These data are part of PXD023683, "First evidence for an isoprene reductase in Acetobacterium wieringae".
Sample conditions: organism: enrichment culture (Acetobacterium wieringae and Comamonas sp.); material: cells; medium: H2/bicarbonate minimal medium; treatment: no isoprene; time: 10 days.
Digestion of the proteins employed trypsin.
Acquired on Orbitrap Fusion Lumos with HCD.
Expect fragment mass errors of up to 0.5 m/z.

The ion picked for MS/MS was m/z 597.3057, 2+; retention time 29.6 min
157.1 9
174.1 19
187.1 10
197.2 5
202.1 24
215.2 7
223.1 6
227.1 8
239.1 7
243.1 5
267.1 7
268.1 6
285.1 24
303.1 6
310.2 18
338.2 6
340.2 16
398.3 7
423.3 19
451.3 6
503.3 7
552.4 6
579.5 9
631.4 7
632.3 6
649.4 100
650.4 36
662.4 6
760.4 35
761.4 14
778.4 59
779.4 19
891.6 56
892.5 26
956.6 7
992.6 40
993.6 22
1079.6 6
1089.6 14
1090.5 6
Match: NSTIEPELYK 99%
Modifications: none | Formula: C53H84N12O19 | Calculated mass: 1192.5976 Da | Order not shown by the fragments: Y9-K10
Fragment ions:
174.1,a(2)
202.1,b(2)
285.1,b(3)-18
303.1,b(3)
310.2,y(2)
398.3,b(4)-18
423.3,y(3)
552.4,y(4)
631.4,y(5)-18
649.4,y(5)
650.4,y(5) iso1
760.4,y(6)-18
778.4,y(6)
779.4,y(6) iso1
891.6,y(7)
892.5,y(7) iso1
992.6,y(8)
993.6,y(8) iso1
1079.6,y(9)